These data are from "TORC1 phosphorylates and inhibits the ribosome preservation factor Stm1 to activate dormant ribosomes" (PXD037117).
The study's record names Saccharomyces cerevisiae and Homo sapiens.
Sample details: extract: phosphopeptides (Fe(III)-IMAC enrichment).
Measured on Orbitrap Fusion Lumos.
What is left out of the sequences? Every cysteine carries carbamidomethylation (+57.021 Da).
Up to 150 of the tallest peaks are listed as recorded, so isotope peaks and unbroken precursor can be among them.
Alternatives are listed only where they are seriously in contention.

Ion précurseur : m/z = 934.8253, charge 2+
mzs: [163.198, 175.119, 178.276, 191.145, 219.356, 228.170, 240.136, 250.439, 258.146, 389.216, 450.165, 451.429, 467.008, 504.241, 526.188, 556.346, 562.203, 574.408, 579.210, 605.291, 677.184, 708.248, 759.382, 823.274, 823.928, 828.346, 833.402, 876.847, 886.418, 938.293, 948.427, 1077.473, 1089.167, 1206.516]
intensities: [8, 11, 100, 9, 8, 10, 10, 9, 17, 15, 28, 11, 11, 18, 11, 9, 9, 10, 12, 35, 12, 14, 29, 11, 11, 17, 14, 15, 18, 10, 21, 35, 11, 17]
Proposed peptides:
1. QAS[+79.9663]DT[+79.9663]EEDDITDNQK - confident, 99%
PTMs: phosphorylation on S3 and phosphorylation on T5 | Elemental formula: C66H107N19O40P2 | Bonds covered: 7 of 14 | Neutral mass: 1867.636 Da | Order not fixed by the main ion series: Q1-T5, D9-I10, N13-K15
Fragment annotation: 258.146 = y2-NH3; 389.216 = y3; 504.241 = y4; 605.291 = y5; 833.402 = y7; 948.427 = y8; 1077.473 = y9; 1206.516 = y10